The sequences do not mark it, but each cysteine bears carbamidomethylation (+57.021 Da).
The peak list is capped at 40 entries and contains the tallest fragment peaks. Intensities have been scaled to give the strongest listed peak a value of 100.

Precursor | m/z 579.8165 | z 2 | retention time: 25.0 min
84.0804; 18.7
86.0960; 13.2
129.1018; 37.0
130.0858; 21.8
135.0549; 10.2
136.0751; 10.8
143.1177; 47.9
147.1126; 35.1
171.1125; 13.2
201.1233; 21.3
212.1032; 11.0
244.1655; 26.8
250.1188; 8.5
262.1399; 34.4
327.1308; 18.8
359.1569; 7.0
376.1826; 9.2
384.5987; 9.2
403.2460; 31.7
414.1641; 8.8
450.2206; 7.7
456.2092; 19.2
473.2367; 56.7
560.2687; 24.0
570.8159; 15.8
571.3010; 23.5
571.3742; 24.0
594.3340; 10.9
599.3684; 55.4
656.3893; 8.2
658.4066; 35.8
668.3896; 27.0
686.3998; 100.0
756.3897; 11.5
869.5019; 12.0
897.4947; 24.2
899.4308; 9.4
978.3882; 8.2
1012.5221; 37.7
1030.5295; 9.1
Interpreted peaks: 84.08 Imm-K-NH3, 129.10 y1-H2O, 130.09 y1-NH3, 147.11 y1, 212.10 internal-PN, 262.14 y2, 327.13 internal-PND, 359.16 y3-NH3, 376.18 y3, 403.25 b3, 414.16 internal-SPND, 456.21 y4-NH3, 473.24 y4, 560.27 y5, 570.82 parent-H2O^2, 571.30 parent-NH3^2, 571.37 a5, 599.37 b5, 658.41 a6, 668.39 b6-H2O, 686.40 b6, 756.39 y7, 869.50 a8, 897.49 b8, 1012.52 b9
Sequence: RVFPVSPNDK
Assignment confidence: 0.99
Modifications: none; Chemical formula: C52H83N15O15; Theoretical neutral mass: 1157.6193 Da; Mass error: -0.7 ppm; Bonds covered: 6 of 9; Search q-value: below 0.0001; Protein's organism: Pisum sativum; Precursor neutral mass: 1157.618 Da

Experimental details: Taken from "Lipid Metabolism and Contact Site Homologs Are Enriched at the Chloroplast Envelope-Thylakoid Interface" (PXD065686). The sample under study is from Lathyrus oleraceus. Conditions of this sample: material: chloroplast membrane fraction; extract: sucrose gradient membrane fraction, in-gel tryptic digest. Protease used: trypsin. Mass spectrometer: Orbitrap Eclipse.